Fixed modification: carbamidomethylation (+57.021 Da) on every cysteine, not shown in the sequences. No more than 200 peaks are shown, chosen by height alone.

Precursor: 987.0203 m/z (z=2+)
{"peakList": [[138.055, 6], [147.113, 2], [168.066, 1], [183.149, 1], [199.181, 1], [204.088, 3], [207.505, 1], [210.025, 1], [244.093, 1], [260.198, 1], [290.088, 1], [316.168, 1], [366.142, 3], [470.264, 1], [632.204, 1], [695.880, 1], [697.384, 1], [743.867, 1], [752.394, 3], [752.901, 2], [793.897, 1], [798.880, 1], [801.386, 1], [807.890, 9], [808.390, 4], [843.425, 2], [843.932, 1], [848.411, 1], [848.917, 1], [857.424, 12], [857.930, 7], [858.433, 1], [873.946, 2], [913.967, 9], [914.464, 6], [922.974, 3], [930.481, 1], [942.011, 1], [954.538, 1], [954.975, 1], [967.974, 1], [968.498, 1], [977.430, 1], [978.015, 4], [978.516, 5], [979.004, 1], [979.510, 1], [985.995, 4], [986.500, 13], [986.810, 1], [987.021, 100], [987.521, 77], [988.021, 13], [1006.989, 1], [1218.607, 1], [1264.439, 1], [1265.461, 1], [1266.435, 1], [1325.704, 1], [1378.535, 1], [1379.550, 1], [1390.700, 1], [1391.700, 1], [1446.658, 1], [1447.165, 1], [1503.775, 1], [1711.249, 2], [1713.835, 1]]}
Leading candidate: ILQDIASGRHSFCEVLK
Reliability: firm
Formula: C86H141N25O26S; Monoisotopic mass: 1972.0200 Da; Error: +3.0 ppm; Intensity explained: 82%; Protein: NADH-ubiquinone oxidoreductase 75 kDa subunit, mitochondrial (Ndufs1, Q91VD9); Organism: Mus musculus; Observed mass: 1972.026 Da
Marked peaks: y1 at 147.11, y2 at 260.20, y12 at 1390.70, y13 at 1503.78, y13++ at 752.39, y15++ at 873.95, y16++ at 930.48, b4 at 470.26, b9 at 954.54, b12 at 1325.70, b14++ at 807.89, b15 at 1713.84, b15++ at 857.42, b16++ at 913.97, y14-NH3++ at 801.39, b14-H2O++ at 798.88, b15-H2O++ at 848.41, b15-NH3++ at 848.92, a2 at 199.18, p-H2O++ at 978.02, p-NH3++ at 978.52, p++ at 987.02, int. QD at 244.09, y13++ isotope at 752.90, b14++ isotope at 808.39, b15++ isotope at 857.93, b15++ 2nd isotope at 858.43, b16++ isotope at 914.46, p++ isotope at 987.52, p++ 2nd isotope at 988.02, y12 isotope at 1391.70

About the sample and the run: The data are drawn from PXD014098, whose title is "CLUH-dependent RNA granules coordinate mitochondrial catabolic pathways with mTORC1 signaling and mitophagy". The sample derives from Mus musculus. The sample: material: primary hepatocytes; genotype: liver-specific Cluh knockout. Digested with trypsin. Spectra from Q Exactive, fragmentation method HCD.